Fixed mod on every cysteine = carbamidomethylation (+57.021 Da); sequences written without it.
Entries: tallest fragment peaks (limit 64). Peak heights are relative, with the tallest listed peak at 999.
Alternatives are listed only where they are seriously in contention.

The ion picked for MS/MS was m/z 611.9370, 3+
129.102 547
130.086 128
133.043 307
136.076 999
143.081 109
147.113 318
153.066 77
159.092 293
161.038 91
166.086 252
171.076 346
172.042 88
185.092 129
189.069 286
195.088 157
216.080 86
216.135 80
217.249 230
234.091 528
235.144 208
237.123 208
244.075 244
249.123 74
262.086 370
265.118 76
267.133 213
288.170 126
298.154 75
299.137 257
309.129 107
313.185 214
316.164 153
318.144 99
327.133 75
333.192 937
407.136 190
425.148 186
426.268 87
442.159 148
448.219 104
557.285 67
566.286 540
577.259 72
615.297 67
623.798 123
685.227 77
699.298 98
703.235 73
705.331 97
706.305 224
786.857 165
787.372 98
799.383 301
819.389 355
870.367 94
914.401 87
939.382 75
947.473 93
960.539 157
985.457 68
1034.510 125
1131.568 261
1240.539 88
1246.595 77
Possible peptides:
1. CTYYDPSKLEEDWK [very high, 99%]
Modified residues: only the fixed ones | Formula: C82H116N18O28S | Theoretical neutral mass: 1832.7927 Da | Mass error: -1.9 ppm | Explained intensity: 71% | Bonds covered: 12 of 13 | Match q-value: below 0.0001 | Measured neutral mass: 1832.789 Da
Assigned peaks:
147.113: y1
333.192: y2
448.219: y3
577.259: y4
706.305: y5
819.389: y6
947.473: y7
1034.510: y8
1131.568: y9
566.286: y9++
1246.595: y10
623.798: y10++
705.331: y11++
786.857: y12++
262.086: b2
425.148: b3
703.235: b5
129.102: y1-H2O
130.086: y1-NH3
316.164: y2-NH3
557.285: y9-H2O++
615.297: y10-NH3++
244.075: b2-H2O
407.136: b3-H2O
685.227: b5-H2O
133.043: a1
234.091: a2
185.092: int PS
216.135: int SK
237.123: int TY-CO
265.118: int TY
299.137: int YY-CO
313.185: int PSK
327.133: int YY
426.268: int PSKL
442.159: int YYD
136.076: imm. Y
159.092: imm. W

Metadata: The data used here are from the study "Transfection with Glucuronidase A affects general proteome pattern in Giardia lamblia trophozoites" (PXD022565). The sample originates from Giardia duodenalis assemblage B. Digested with trypsin. Spectra were acquired by HCD fragmentation; the instrument was Q Exactive HF.